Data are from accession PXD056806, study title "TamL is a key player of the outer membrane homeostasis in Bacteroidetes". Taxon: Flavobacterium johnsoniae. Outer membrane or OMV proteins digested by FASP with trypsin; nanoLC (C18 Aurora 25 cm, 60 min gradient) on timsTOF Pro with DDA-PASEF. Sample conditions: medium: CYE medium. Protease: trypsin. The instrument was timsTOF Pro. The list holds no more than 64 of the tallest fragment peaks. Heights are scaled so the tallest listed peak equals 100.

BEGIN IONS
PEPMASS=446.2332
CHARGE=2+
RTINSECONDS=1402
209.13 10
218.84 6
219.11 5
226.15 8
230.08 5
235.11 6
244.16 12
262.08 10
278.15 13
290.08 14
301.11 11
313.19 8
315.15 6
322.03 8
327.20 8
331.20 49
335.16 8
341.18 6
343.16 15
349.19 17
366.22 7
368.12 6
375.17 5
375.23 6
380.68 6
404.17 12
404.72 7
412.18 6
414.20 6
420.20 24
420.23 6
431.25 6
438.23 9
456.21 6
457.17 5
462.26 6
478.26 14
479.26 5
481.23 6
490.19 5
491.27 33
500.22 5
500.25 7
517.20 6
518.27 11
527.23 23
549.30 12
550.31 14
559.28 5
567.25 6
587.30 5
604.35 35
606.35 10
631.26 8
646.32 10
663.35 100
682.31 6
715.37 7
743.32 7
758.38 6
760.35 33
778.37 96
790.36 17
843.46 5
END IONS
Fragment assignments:
internal AF	219.11
internal FS	235.11
y2	244.16
y3-H2O	313.19
y3	331.20
b3	343.16
y7-H2O^2	380.68
b4	414.20
y4	478.26
y5	549.30
y6-NH3	646.32
y6	663.35
y7-H2O	760.35
y7	778.37
Interpretation: LDNAFSPK (prob. 0.99)
PTMs: none
Monoisotopic mass: 890.4498 Da
Intensity explained: 44%
Bond coverage: 6 of 7
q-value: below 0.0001
Measured neutral mass: 890.452 Da
Residues whose order the peaks leave open: P7-K8
Another precursor seems to contribute: C[+57.0215]ELAAAMK [z=2] - y2 278.15, b2 290.08, y3 349.19, y4 420.23, y5 491.27, y6 604.35